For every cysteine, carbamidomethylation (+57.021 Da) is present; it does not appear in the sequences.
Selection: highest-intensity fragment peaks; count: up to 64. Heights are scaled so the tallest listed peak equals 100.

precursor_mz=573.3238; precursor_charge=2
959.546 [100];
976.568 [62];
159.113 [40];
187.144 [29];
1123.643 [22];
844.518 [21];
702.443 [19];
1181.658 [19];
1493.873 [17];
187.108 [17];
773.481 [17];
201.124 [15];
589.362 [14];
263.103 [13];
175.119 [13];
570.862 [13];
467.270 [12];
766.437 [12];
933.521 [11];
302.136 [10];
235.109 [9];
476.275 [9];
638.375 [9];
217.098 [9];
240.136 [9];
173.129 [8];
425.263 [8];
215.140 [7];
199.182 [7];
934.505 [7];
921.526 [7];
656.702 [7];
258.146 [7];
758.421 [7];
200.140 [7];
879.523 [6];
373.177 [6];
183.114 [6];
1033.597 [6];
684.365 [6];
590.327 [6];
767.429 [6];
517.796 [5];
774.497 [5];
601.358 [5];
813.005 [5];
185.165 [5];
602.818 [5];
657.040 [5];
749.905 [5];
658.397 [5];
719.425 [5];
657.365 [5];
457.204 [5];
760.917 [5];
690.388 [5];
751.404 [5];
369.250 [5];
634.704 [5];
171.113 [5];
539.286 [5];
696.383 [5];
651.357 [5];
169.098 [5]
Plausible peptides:
1. SVDAALLSEIK 99%
Molecular formula: C50H88N12O18 | Monoisotopic mass: 1144.6340 Da | Precursor error: -0.8 ppm | Bond coverage: 6 of 10 | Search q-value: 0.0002 | Protein: Large ribosomal subunit protein eL6 (RPL6, A0A1D8PCX8) | Protein's organism: Candida albicans | Residues the ladder does not order: S1-V2, S8-K11
Explained peaks: 476.275: y4+, 589.362: y5+, 702.443: y6+, 773.481: y7+, 844.518: y8+, 959.546: y9+, 187.108: b2+, 302.136: b3+, 373.177: b4+, 169.098: b2-H2O+, 539.286: b6-H2O+, 159.113: a2+, 369.250: int AALL

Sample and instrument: This one is from Candida albicans. Sample details: strain: T0; genotype: wild type; material: cells; medium: YPD; time: exponential phase (OD 1.0-1.5). The proteins underwent trypsin digestion. Mass spectrometer: Q Exactive.